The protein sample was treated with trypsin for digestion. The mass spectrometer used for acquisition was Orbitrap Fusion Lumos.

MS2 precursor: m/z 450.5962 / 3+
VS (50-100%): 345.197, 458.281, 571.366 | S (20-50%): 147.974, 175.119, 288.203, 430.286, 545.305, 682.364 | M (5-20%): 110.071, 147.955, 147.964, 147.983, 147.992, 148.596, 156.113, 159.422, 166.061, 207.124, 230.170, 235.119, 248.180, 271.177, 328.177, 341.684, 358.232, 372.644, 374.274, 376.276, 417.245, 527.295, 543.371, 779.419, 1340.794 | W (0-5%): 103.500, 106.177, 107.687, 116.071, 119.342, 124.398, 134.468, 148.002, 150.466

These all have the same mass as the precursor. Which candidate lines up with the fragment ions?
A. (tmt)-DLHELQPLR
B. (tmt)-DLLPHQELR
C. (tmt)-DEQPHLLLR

It's B: (tmt)-DLLPHQELR. Matches (b and y ions) = 4 for A, 10 for B and 3 for C.

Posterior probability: 99%
Peak annotations: 458.281 -> b2+; 345.197 -> b1+; 571.366 -> b3+; 545.305 -> y4+; 430.286 -> a2+; 288.203 -> y2+; 682.364 -> y5+; 175.119 -> y1+; 779.419 -> y6+; 235.119 -> internal PH; 230.170 -> intact tag; 110.071 -> imm(H); 417.245 -> y3+; 207.124 -> internal PH-CO; 271.177 -> y2-NH3+; 543.371 -> a3+; 527.295 -> y4-H2O+; 341.684 -> y5++